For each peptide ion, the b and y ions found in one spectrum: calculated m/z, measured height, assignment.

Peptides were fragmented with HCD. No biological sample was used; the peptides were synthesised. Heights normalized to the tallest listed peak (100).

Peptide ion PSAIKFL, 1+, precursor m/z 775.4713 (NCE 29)
132.102(4.00) [y1]|185.092(4.00) [b2]|256.129(49.00) [b3]|279.170(4.00) [y2]
369.213(98.00) [b4]|407.265(62.99) [y3]|497.308(81.98) [b5]|520.349(12.00) [y4]
591.386(5.00) [y5]|644.377(100.00) [b6]|678.419(3.00) [y6]

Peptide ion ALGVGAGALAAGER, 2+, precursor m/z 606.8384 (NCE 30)
175.119(4.00) [y1]|185.128(24.00) [b2]|242.150(54.00) [b3]|341.218(8.00) [b4]
361.183(8.00) [y3]|398.240(4.00) [b5]|432.220(11.00) [y4]|436.733(2.00) [y10 2+]
469.277(3.00) [b6]|486.267(3.00) [y11 2+]|503.257(20.00) [y5]|514.778(2.00) [y12 2+]
526.298(2.00) [b7]|571.320(2.00) [y13 2+]|597.336(2.00) [b8]|616.341(17.00) [y6]
687.378(10.00) [y7]|744.400(47.00) [y8]|815.437(18.01) [y9]|872.458(100.00) [y10]
971.527(5.00) [y11]|1028.548(23.00) [y12]

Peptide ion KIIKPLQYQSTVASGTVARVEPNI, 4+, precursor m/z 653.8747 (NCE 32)
132.102(73.71) [y1]|242.186(31.59) [b2]|246.145(25.00) [y2]|343.198(100.00) [y3]
355.270(53.95) [b3]|411.284(3.95) [b7 2+]|483.365(19.75) [b4]|492.816(13.16) [b8 2+]
556.845(31.59) [b9 2+]|572.661(3.95) [b16 3+]|600.361(18.43) [b10 2+]|629.363(5.27) [b18 3+]
650.885(48.71) [b11 2+]|693.502(3.95) [b6]|700.419(35.54) [b12 2+]|714.420(14.48) [b20 3+]
735.938(25.00) [b13 2+]|757.434(10.53) [b21 3+]|779.454(7.90) [b14 2+]|798.447(46.08) [y7]
807.964(6.58) [b15 2+]|821.561(15.79) [b7]|858.488(6.58) [b16 2+]|897.515(23.70) [y8]
984.624(10.53) [b8]|998.563(6.58) [y9]|1055.584(14.48) [y10]|1065.563(9.21) [y20 2+]
1112.683(9.21) [b9]|1135.647(7.90) [b21 2+]|1142.616(7.90) [y11]|1199.715(3.95) [b10]
1213.654(3.95) [y12]

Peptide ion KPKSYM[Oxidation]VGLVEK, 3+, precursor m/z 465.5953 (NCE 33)
147.113(69.09) [y1]|226.155(50.93) [b2]|276.155(54.57) [y2]|322.703(1.82) [y6 2+]
354.250(3.64) [b3]|375.224(38.19) [y3]|376.194(5.46) [b6 2+]|425.728(3.64) [b7 2+]
454.239(9.09) [b8 2+]|488.308(16.37) [y4]|510.781(7.28) [b9 2+]|545.329(100.00) [y5]
585.315(25.47) [y10 2+]|604.345(7.28) [b5]|624.836(9.09) [b11 2+]|633.842(87.30) [y11 2+]
644.398(47.29) [y6]|751.381(7.28) [b6]|791.433(7.28) [y7]|850.449(3.64) [b7]
907.471(5.46) [b8]|954.496(5.46) [y8]|1020.555(7.28) [b9]|1041.529(29.11) [y9]
1169.623(3.64) [y10]

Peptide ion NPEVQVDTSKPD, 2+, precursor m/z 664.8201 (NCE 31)
212.103(47.00) [b2]|231.098(100.00) [y2]|341.146(39.99) [b3]|359.193(12.00) [y3]
440.214(23.00) [b4]|547.272(9.00) [y5]|568.273(10.00) [b5]|607.799(28.00) [y11 2+]
662.299(25.00) [y6]|667.341(8.00) [b6]|761.368(20.00) [y7]|889.426(32.01) [y8]
988.495(32.01) [y9]|1117.537(7.00) [y10]

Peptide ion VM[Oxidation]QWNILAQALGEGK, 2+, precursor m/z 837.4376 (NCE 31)
147.113(8.00) [y1]|204.134(31.01) [y2]|247.111(50.00) [b2]|333.177(10.00) [y3]
375.170(49.00) [b3]|390.198(62.01) [y4]|503.282(31.01) [y5]|561.249(15.00) [b4]
574.320(47.00) [y6]|675.292(10.00) [b5]|702.378(30.00) [y7]|714.386(2.00) [y13 2+]
773.415(81.01) [y8]|787.903(2.00) [y14 2+]|788.376(23.00) [b6]|886.499(100.00) [y9]
901.460(6.00) [b7]|972.497(4.00) [b8]|999.583(34.01) [y10]|1100.556(2.00) [b9]
1113.626(64.01) [y11]|1171.593(3.00) [b10]|1299.706(41.99) [y12]|1427.764(26.00) [y13]